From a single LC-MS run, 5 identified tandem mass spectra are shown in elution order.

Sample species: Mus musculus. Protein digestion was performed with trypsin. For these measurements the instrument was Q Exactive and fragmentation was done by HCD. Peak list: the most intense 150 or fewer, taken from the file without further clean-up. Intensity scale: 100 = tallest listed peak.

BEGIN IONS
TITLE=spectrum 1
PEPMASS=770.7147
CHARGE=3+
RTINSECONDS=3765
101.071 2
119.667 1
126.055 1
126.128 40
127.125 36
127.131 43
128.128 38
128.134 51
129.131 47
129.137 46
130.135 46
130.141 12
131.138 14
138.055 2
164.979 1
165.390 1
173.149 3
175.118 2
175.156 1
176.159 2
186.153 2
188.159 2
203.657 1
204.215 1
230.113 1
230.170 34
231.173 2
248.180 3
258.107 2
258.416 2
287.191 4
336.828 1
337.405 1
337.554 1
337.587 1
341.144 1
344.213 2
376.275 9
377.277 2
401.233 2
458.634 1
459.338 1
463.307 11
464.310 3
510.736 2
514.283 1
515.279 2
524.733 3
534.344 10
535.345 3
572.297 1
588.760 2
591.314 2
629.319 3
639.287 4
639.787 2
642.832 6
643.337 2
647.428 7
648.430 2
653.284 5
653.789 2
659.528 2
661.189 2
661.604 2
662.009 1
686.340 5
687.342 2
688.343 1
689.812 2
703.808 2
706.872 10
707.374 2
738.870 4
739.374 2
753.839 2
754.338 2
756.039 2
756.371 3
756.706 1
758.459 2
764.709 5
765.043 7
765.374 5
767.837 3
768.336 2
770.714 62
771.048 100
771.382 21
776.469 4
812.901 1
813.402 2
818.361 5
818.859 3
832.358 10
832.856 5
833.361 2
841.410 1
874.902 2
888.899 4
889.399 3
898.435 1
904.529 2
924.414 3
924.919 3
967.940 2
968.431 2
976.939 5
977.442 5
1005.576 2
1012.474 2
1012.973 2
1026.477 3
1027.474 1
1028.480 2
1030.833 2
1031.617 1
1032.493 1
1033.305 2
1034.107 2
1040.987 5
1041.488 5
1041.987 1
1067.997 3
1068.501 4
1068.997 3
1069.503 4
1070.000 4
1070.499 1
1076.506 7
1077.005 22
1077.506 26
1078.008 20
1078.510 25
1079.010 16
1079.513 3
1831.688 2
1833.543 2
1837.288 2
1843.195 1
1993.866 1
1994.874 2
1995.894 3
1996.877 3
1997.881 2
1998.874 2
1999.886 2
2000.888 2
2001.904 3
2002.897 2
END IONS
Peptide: [+229.1629]-GGGGGGGGPGGEQETQELASK[+229.1629] and a sodium ion in place of a proton (+21.982 Da), position not fixed by the fragments [90%]
Fragment annotation: 376.28 = y1 | 463.31 = y2 | 534.34 = y3 | 647.43 = y4 | 776.47 = y5 | 904.53 = y6 | 1005.58 = y7 | 642.83 = y9(2+) | 812.90 = y13(2+) | 841.41 = y14(2+) | 898.44 = y16(2+) | 1012.47 = y20(2+) | 287.19 = b1 | 344.21 = b2 | 401.23 = b3 | 515.28 = b5 | 572.30 = b6 | 629.32 = b7 | 686.34 = b8 | 1026.48 = b12 | 758.46 = y5-H2O | 764.71 = parent-H2O(3+) | 770.71 = parent(3+) | 341.14 = internal PGGE | 101.07 = Imm-Q | 230.17 = whole tag | 126.13 = reporter | 127.13 = reporter | 127.13 = reporter | 128.13 = reporter | 128.13 = reporter | 129.13 = reporter | 129.14 = reporter | 130.14 = reporter | 130.14 = reporter | 131.14 = reporter | 231.17 = whole tag+i | 377.28 = y1+i | 464.31 = y2+i | 535.35 = y3+i | 643.34 = y9(2+)+i | 648.43 = y4+i | 687.34 = b8+i | 688.34 = b8+2i | 765.04 = parent-H2O(3+)+i | 765.37 = parent-H2O(3+)+2i | 771.05 = parent(3+)+i | 771.38 = parent(3+)+2i | 813.40 = y13(2+)+i | 1012.97 = y20(2+)+i | 1027.47 = b12+i

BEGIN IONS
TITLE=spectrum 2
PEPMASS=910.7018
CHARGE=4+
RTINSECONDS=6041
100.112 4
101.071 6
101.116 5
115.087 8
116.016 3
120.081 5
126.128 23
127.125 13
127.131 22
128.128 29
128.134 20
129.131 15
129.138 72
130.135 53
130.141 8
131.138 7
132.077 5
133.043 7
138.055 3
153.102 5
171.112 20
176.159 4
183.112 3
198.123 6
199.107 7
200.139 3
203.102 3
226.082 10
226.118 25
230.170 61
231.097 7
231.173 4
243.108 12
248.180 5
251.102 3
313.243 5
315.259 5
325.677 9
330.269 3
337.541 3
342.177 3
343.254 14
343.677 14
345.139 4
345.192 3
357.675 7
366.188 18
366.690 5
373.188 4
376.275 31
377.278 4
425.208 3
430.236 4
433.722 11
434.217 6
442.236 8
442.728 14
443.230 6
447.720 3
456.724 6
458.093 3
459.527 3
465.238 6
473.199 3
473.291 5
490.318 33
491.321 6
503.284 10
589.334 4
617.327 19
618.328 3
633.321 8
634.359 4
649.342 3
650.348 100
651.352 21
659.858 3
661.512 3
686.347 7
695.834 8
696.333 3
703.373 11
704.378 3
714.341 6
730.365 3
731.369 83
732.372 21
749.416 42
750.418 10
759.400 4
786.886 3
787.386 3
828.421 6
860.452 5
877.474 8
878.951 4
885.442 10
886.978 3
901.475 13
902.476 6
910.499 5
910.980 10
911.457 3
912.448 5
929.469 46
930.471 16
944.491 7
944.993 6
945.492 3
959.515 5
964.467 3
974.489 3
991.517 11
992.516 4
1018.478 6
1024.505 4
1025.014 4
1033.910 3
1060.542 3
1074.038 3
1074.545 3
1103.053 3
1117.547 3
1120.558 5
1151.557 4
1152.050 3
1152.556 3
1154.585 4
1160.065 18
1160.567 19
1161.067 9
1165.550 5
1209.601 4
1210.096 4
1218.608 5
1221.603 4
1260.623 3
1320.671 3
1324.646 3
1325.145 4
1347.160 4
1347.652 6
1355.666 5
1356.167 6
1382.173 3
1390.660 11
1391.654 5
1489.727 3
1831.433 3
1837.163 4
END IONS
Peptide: [+229.1629]-LC[+57.0215]NNPTPQFGGK[+229.1629]DC[+57.0215]VGDVTENQVC[+57.0215]NK[+229.1629] via the M+1 peak [99%]
Intensity explained: 77%
Fragment annotation: 376.28 = y1 | 490.32 = y2 | 650.35 = y3 | 325.68 = y3(2+) | 749.42 = y4 | 877.47 = y5 | 991.52 = y6 | 1120.56 = y7 | 1221.60 = y8 | 1320.67 = y9 | 1355.67 = y20(2+) | 343.25 = b1 | 503.28 = b2 | 617.33 = b3 | 731.37 = b4 | 828.42 = b5 | 929.47 = b6 | 1154.59 = b8 | 886.98 = b12(2+) | 944.49 = b13(2+) | 1024.51 = b14(2+) | 1074.04 = b15(2+) | 1160.07 = b17(2+) | 1209.60 = b18(2+) | 1324.65 = b20(2+) | 473.29 = y2-NH3 | 633.32 = y3-NH3 | 860.45 = y5-NH3 | 974.49 = y6-NH3 | 1347.16 = y20-NH3(2+) | 714.34 = b4-NH3 | 912.45 = b6-NH3 | 1151.56 = b17-NH3(2+) | 315.26 = a1 | 589.33 = a3 | 703.37 = a4 | 901.48 = a6 | 171.11 = internal PT-CO | 198.12 = internal PQ-CO | 199.11 = internal PT | 203.10 = internal TE-CO | 226.12 = internal PQ | 231.10 = internal TE | 243.11 = internal NQ | 342.18 = internal NQV | 345.14 = internal TEN | 373.19 = internal PQF | 473.20 = internal TENQ | 101.07 = Imm-Q | 120.08 = Imm-F | 133.04 = Imm-C(cam) | 230.17 = whole tag | 126.13 = reporter | 127.13 = reporter | 127.13 = reporter | 128.13 = reporter | 128.13 = reporter | 129.13 = reporter | 129.14 = reporter | 130.14 = reporter | 130.14 = reporter | 131.14 = reporter | 231.17 = whole tag+i | 377.28 = y1+i | 491.32 = y2+i | 618.33 = b3+i | 651.35 = y3+i | 704.38 = a4+i | 732.37 = b4+i | 750.42 = y4+i | 902.48 = a6+i | 930.47 = b6+i | 944.99 = b13(2+)+i | 945.49 = b13(2+)+2i | 992.52 = y6+i | 1025.01 = b14(2+)+i | 1074.55 = b15(2+)+i | 1152.05 = b17-NH3(2+)+i | 1152.56 = b17-NH3(2+)+2i | 1160.57 = b17(2+)+i | 1161.07 = b17(2+)+2i | 1210.10 = b18(2+)+i | 1325.15 = b20(2+)+i | 1347.65 = y20-NH3(2+)+i | 1356.17 = y20(2+)+i

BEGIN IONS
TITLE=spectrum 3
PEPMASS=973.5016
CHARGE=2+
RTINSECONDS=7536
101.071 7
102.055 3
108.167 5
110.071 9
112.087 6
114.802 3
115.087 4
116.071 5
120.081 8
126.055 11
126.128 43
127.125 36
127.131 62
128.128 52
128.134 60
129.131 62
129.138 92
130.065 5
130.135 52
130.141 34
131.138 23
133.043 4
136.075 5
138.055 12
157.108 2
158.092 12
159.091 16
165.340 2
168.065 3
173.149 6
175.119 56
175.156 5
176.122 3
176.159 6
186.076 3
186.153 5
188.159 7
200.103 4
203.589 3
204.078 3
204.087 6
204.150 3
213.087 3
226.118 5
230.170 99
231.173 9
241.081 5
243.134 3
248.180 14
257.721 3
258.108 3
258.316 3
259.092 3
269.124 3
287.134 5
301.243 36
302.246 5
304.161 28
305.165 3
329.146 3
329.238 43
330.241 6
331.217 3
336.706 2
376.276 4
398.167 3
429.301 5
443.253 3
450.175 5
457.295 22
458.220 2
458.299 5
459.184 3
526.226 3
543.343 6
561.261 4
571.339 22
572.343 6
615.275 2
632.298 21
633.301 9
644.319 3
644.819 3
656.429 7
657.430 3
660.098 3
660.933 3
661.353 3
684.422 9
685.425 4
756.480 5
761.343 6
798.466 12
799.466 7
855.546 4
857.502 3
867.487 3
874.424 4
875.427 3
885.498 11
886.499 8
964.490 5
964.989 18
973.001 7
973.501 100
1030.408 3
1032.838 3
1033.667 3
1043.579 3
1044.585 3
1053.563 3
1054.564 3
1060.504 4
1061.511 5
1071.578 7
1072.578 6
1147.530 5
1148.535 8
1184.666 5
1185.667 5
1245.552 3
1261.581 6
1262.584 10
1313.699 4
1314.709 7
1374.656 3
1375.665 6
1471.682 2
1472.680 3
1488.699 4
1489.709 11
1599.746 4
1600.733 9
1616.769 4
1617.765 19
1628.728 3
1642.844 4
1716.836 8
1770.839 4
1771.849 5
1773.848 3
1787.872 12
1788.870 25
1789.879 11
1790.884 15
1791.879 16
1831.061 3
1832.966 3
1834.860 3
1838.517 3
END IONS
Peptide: [+229.1629]-VQNLNSWLEAQEER via the M+1 peak [99%]
Intensity explained: 80%
Fragment annotation: 175.12 = y1 | 304.16 = y2 | 561.26 = y4 | 632.30 = y5 | 761.34 = y6 | 874.42 = y7 | 1060.50 = y8 | 1147.53 = y9 | 1261.58 = y10 | 1374.66 = y11 | 1488.70 = y12 | 1616.77 = y13 | 329.24 = b1 | 457.30 = b2 | 571.34 = b3 | 684.42 = b4 | 798.47 = b5 | 885.50 = b6 | 1071.58 = b7 | 1184.67 = b8 | 1313.70 = b9 | 157.11 = y1-H2O | 158.09 = y1-NH3 | 287.13 = y2-NH3 | 615.28 = y5-NH3 | 1471.68 = y12-NH3 | 1599.75 = y13-NH3 | 867.49 = b6-H2O | 1053.56 = b7-H2O | 301.24 = a1 | 429.30 = a2 | 543.34 = a3 | 656.43 = a4 | 857.50 = a6 | 1043.58 = a7 | 964.49 = parent-NH3(2+) | 973.00 = parent(2+) | 200.10 = internal AQ | 241.08 = internal EE-H2O | 243.13 = internal LE | 258.11 = internal QE | 259.09 = internal EE | 329.15 = internal EAQ | 101.07 = Imm-Q | 102.06 = Imm-E | 112.09 = Imm-R-NH3 | 159.09 = Imm-W | 230.17 = whole tag | 126.13 = reporter | 127.13 = reporter | 127.13 = reporter | 128.13 = reporter | 128.13 = reporter | 129.13 = reporter | 129.14 = reporter | 130.14 = reporter | 130.14 = reporter | 131.14 = reporter | 176.12 = y1+i | 231.17 = whole tag+i | 302.25 = a1+i | 305.17 = y2+i | 330.24 = b1+i | 458.30 = b2+i | 572.34 = b3+i | 633.30 = y5+i | 657.43 = a4+i | 685.43 = b4+i | 799.47 = b5+i | 875.43 = y7+i | 886.50 = b6+i | 964.99 = parent-NH3(2+)+i | 973.50 = parent(2+)+i | 1044.59 = a7+i | 1054.56 = b7-H2O+i | 1061.51 = y8+i | 1072.58 = b7+i | 1148.54 = y9+i | 1185.67 = b8+i | 1262.58 = y10+i | 1314.71 = b9+i | 1375.67 = y11+i | 1472.68 = y12-NH3+i | 1489.71 = y12+i | 1617.77 = y13+i

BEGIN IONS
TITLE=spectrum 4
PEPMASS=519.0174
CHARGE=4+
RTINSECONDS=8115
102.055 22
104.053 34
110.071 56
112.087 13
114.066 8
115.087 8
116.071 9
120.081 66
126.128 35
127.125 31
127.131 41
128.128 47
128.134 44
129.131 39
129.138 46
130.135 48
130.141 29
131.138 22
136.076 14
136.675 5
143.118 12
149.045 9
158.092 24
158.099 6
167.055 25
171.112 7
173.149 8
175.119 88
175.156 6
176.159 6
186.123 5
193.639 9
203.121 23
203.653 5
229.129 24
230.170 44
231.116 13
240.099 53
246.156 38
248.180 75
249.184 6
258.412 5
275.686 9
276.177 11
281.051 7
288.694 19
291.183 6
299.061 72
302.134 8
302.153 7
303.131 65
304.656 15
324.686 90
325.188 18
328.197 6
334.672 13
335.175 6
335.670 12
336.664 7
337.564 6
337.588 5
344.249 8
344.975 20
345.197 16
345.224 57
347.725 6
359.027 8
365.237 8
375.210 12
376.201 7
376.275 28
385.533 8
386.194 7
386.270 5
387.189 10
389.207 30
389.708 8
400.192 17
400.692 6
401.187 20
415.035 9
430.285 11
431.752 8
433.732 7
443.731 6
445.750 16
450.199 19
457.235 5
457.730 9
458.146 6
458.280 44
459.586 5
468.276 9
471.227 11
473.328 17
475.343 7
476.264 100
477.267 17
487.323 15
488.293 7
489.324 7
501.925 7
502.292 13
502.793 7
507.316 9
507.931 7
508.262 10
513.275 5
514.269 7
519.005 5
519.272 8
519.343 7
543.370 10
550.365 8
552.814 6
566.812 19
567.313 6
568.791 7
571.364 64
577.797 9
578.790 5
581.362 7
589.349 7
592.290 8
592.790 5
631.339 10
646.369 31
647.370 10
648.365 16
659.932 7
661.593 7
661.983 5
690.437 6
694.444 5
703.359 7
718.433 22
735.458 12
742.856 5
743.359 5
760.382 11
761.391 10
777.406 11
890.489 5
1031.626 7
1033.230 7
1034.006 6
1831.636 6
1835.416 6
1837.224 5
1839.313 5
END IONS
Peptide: [+229.1629]-RFDEILEASDGIMVAR, carrying a sodium ion in place of a proton (+21.982 Da) at an undetermined site [90%]
Fragment annotation: 175.12 = y1 | 246.16 = y2 | 345.22 = y3 | 476.26 = y4 | 589.35 = y5 | 646.37 = y6 | 471.23 = y9(2+) | 592.29 = y11(2+) | 386.27 = b1 | 193.64 = b1(2+) | 648.37 = b3 | 324.69 = b3(2+) | 777.41 = b4 | 389.21 = b4(2+) | 890.49 = b5 | 445.75 = b5(2+) | 502.29 = b6(2+) | 566.81 = b7(2+) | 742.86 = b11(2+) | 158.09 = y1-NH3 | 229.13 = y2-NH3 | 328.20 = y3-NH3 | 631.34 = b3-NH3 | 760.38 = b4-NH3 | 302.15 = internal GIM | 102.06 = Imm-E | 104.05 = Imm-M | 112.09 = Imm-R-NH3 | 120.08 = Imm-F | 230.17 = whole tag | 126.13 = reporter | 127.13 = reporter | 127.13 = reporter | 128.13 = reporter | 128.13 = reporter | 129.13 = reporter | 129.14 = reporter | 130.14 = reporter | 130.14 = reporter | 131.14 = reporter | 325.19 = b3(2+)+i | 389.71 = b4(2+)+i | 477.27 = y4+i | 502.79 = b6(2+)+i | 567.31 = b7(2+)+i | 592.79 = y11(2+)+i | 647.37 = y6+i | 743.36 = b11(2+)+i | 761.39 = b4-NH3+i

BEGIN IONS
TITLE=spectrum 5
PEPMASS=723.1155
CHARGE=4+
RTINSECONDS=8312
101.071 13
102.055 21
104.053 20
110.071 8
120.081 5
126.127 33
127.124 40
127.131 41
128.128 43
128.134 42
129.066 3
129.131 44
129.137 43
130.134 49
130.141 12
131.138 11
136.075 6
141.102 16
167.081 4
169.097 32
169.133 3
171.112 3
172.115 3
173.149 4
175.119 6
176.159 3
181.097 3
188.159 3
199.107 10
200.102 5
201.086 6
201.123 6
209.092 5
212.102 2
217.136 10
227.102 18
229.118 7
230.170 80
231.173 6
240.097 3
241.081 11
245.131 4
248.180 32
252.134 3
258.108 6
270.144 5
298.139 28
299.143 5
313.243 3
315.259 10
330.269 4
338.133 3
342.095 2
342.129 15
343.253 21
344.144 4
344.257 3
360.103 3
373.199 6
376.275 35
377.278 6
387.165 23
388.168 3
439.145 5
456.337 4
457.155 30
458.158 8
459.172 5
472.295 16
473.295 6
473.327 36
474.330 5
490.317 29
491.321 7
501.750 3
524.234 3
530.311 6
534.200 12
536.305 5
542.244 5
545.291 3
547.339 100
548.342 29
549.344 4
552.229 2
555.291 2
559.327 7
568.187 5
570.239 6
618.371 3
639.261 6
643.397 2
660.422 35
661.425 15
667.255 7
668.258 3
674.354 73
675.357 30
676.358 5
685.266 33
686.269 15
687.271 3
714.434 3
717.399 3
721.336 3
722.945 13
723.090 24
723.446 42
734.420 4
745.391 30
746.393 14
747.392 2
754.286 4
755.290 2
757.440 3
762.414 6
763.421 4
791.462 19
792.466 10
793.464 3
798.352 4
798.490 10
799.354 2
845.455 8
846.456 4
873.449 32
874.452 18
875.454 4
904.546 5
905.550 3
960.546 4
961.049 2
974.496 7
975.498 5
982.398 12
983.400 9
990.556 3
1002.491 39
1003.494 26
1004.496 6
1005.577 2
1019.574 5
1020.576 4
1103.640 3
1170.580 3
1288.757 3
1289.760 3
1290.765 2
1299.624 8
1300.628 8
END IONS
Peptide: [+229.1629]-IESDAQEPAEPEDDLDIMLGNK[+229.1629] via the M+2 peak [99%]
Intensity explained: 78%
Fragment annotation: 376.28 = y1 | 490.32 = y2 | 547.34 = y3 | 660.42 = y4 | 791.46 = y5 | 904.55 = y6 | 1019.57 = y7 | 343.25 = b1 | 472.30 = b2 | 559.33 = b3 | 674.35 = b4 | 745.39 = b5 | 873.45 = b6 | 1002.49 = b7 | 1170.58 = b9 | 1299.62 = b10 | 530.31 = y3-NH3 | 643.40 = y4-NH3 | 315.26 = a1 | 717.40 = a5 | 845.46 = a6 | 974.50 = a7 | 141.10 = internal PA-CO | 169.10 = internal PA | 171.11 = internal LG | 199.11 = internal EP-CO | 200.10 = internal AQ | 201.09 = internal AE | 201.12 = internal DL-CO | 209.09 = internal EP-H2O | 217.14 = internal IM-CO | 227.10 = internal EP | 229.12 = internal DL | 240.10 = internal QE-H2O | 245.13 = internal IM | 258.11 = internal QE | 298.14 = internal EPA | 342.10 = internal EDD-H2O | 342.13 = internal PED | 344.14 = internal DDL | 360.10 = internal EDD | 457.16 = internal PEDD | 459.17 = internal DDLD | 524.23 = internal PAEPE | 570.24 = internal PEDDL | 639.26 = internal PAEPED | 685.27 = internal PEDDLD | 101.07 = Imm-Q | 102.06 = Imm-E | 104.05 = Imm-M | 230.17 = whole tag | 126.13 = reporter | 127.12 = reporter | 127.13 = reporter | 128.13 = reporter | 128.13 = reporter | 129.13 = reporter | 129.14 = reporter | 130.13 = reporter | 130.14 = reporter | 131.14 = reporter | 231.17 = whole tag+i | 299.14 = internal EPA+i | 344.26 = b1+i | 377.28 = y1+i | 458.16 = internal PEDD+i | 473.30 = b2+i | 491.32 = y2+i | 548.34 = y3+i | 549.34 = y3+2i | 661.43 = y4+i | 675.36 = b4+i | 676.36 = b4+2i | 686.27 = internal PEDDLD+i | 687.27 = internal PEDDLD+2i | 746.39 = b5+i | 747.39 = b5+2i | 792.47 = y5+i | 793.46 = y5+2i | 846.46 = a6+i | 874.45 = b6+i | 875.45 = b6+2i | 905.55 = y6+i | 975.50 = a7+i | 1003.49 = b7+i | 1004.50 = b7+2i | 1020.58 = y7+i | 1300.63 = b10+i